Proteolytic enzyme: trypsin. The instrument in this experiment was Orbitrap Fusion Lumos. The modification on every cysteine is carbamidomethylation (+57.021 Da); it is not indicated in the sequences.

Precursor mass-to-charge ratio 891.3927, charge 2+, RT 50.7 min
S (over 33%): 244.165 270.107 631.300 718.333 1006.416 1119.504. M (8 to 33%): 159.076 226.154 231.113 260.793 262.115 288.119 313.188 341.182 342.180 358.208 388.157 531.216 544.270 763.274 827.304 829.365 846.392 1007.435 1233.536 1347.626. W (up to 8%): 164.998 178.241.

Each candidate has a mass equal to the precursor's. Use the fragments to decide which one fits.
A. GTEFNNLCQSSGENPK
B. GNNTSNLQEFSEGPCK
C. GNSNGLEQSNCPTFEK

Option A: GTEFNNLCQSSGENPK. Counting the matched b and y ions gives 11 for A, 1 for B and 0 for C.

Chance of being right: 99%
Peak annotations: y2 (244.17), y3 (358.21), y5 (544.27), y6 (631.30), y7 (718.33), y8 (846.39), y9 (1006.42), y10 (1119.50), y11 (1233.54), b2 (159.08), b3 (288.12), y2-H2O (226.15), y3-NH3 (341.18), y8-NH3 (829.37), b3-H2O (270.11), b5-H2O (531.22), internal-FN (262.12)